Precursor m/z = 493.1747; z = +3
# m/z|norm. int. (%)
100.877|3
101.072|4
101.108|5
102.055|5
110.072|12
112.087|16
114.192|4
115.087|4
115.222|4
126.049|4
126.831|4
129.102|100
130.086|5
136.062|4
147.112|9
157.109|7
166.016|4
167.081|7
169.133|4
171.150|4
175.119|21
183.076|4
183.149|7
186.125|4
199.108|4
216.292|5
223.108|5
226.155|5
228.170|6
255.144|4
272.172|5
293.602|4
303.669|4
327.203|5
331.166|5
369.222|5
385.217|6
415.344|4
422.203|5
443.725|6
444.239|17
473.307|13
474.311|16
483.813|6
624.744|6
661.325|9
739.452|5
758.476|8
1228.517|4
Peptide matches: no reliable match
Precursor neutral mass: 1476.502 Da

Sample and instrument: The sample analysed here came from Homo sapiens. Sample conditions: material: cultured cells (cell line). The measurements were made on Q Exactive HF.